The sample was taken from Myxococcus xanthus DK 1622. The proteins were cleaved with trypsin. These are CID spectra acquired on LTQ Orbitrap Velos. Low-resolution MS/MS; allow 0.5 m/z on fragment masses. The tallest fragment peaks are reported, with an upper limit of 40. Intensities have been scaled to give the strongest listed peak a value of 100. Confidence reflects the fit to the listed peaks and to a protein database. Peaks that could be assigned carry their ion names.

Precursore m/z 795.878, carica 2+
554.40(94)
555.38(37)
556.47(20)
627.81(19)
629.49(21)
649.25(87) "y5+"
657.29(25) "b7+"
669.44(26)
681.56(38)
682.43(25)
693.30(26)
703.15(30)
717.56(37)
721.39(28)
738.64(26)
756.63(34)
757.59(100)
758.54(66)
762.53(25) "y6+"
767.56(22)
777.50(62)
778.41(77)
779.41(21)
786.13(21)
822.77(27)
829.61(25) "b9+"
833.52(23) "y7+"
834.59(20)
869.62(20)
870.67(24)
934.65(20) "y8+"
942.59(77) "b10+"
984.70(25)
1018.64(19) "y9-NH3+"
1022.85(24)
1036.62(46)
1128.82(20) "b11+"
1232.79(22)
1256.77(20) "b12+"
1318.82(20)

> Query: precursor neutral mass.
1589.741 Da, found by subtracting 1.00728 from the m/z and multiplying the difference by 2.

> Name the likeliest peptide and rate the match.
1. QGADLATTAIWQQMG (prob. 0.99)

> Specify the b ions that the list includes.
b7, b9, b10, b11 and b12.

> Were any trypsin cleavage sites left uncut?
Missed sites: 0.

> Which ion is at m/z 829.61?
Ion: b9+. m/z: 829.61. Corresponds to the first 9 residues (QGADLATTA), charge 1+.

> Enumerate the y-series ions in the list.
y5, y6, y7 and y8.